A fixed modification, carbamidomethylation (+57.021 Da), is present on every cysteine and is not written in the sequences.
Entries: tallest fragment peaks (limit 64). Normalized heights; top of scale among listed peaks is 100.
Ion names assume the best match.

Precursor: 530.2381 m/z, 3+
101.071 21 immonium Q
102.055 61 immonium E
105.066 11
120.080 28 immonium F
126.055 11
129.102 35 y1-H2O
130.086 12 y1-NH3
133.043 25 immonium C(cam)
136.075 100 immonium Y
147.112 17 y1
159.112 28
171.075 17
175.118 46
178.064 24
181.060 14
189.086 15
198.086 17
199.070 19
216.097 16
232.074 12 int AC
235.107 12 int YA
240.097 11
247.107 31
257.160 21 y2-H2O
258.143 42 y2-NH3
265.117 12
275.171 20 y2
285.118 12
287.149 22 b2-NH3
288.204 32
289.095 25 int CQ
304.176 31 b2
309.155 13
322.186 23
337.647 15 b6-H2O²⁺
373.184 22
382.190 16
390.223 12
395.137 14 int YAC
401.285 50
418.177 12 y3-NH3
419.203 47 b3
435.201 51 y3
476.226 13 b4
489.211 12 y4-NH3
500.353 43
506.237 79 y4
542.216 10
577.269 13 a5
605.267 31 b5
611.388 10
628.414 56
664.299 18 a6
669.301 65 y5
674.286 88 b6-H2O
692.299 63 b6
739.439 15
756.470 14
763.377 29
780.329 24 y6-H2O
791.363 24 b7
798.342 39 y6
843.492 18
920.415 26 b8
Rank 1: FRN(deam)GESVEYACQK
Confidence: 0.98
Lower-ranked matches: none close
Mods: deamidation on N3; Precursor mass error: -4.0 ppm; Matched intensity: 63%; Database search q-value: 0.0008; Protein: Complement factor H (cfhl5, A0ABM3CBB4); Protein positions: 311-323; Species: Salmo salar; Measured neutral mass: 1587.692 Da

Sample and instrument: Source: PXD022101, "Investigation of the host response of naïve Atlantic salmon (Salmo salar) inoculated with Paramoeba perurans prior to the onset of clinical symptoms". The sample material stems from Salmo salar. Sample details: material: blood serum. The digestion used trypsin. Instrument: Q Exactive; fragmentation: HCD.